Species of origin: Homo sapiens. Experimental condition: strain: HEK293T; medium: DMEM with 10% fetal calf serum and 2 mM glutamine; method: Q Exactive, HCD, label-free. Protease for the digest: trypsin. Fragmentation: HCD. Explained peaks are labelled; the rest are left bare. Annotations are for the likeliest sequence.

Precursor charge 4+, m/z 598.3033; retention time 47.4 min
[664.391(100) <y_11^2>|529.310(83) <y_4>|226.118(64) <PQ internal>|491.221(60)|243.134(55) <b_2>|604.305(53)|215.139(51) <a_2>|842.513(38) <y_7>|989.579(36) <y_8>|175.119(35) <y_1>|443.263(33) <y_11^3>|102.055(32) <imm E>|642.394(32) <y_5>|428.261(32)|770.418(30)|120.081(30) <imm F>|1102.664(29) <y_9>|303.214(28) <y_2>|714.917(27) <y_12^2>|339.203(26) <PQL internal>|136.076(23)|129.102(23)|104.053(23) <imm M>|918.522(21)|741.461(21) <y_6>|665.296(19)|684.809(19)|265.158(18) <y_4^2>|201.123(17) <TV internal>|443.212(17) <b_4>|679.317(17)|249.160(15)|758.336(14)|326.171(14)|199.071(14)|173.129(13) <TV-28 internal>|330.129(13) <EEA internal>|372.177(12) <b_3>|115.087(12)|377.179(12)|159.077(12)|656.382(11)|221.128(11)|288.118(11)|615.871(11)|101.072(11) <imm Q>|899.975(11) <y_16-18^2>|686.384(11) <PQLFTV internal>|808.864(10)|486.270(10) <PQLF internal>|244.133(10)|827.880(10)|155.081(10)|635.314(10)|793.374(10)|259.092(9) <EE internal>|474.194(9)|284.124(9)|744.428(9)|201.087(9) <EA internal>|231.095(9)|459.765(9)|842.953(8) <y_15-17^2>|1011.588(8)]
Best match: IEEAMDGSETPQLFTVLPEKR (confidence 99%)
Modifications: none; Calculated monoisotopic mass: 2389.1835 Da; Share of listed intensity explained: 62%; Bond coverage: 13 of 20; Observed mass: 2389.184 Da